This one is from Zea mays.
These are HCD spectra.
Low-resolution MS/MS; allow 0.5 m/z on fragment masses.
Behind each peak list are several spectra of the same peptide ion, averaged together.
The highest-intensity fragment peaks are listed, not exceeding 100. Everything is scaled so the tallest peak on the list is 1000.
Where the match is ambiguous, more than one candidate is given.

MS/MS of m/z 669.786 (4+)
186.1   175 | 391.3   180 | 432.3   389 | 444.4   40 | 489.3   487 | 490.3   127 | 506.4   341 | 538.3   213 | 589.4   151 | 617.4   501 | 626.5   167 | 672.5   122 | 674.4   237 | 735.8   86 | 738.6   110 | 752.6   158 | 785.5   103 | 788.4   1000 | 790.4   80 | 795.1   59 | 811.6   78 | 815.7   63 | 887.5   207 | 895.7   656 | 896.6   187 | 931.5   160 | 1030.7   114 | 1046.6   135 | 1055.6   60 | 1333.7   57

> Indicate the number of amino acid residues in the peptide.
23 residues long.

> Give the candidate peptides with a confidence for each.
RGFAGQGQEDC[Carbamidomethyl]HC[Carbamidomethyl]TQGVYSFDEK
Estimated probability: 99%

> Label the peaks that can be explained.
a2 186.1
y3 391.3
b4 432.3
y7^2+ 444.4
b5 489.3
b5 M+1 490.3
y4 538.3
a6 589.4
b6 617.4
b12^2+ 672.5
b7 674.4
y12^2+ 735.8
b13^2+ 752.6
b8-NH3 785.5
y6 788.4
y7 887.5
b16^2+ 895.7
b9 931.5
y17^2+ 1030.7
b10 1046.6
y9-NH3 1055.6
y11 1333.7

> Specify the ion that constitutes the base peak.
Assignment for m/z 788.4: y6, i.e. the last 6 residues (YSFDEK), charge 1+.

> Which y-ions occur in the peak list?
y3, y4, y6, y7, y11, y12 and y17.